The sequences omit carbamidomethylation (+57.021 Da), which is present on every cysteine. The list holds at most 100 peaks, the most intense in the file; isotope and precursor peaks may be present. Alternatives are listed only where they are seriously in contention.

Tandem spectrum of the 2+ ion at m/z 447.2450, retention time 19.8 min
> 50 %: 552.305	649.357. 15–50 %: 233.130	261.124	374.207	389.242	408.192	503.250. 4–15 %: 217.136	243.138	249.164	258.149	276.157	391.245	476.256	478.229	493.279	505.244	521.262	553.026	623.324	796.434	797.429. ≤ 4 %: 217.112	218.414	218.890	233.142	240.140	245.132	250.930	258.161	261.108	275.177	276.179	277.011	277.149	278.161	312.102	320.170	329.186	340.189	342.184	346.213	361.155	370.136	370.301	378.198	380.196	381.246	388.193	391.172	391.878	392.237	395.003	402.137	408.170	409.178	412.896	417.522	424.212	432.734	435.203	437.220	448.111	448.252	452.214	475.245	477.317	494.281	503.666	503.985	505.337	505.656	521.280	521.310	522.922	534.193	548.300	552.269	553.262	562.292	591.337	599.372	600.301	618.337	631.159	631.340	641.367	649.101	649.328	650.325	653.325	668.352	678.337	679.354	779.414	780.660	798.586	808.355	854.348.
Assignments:
y5+: 649.36
y4+: 552.31
int PYL: 374.21
y3+: 389.24
int PY: 261.12
int PY-CO: 233.13
int FPY: 408.19
int PYLE: 503.25
y2-H2O+: 258.15
a2+: 217.14
y6+: 796.43
b4+: 505.24
y2+: 276.16
int LE: 243.14
y6-NH3+: 779.41
b5+: 618.34
b2+: 245.13
int FPYL: 521.28
y5-H2O+: 631.34
b3+: 342.18
Proposed peptides:
* PFPYLEK, probability 0.95
Modifications: none | Chemical formula: C45H64N8O11 | Monoisotopic mass: 892.4695 Da | Precursor error: +6.7 ppm | Bond coverage: 5 of 6 | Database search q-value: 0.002 | Measured neutral mass: 892.475 Da

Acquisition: The digesting enzyme was trypsin. MS used: timsTOF Pro.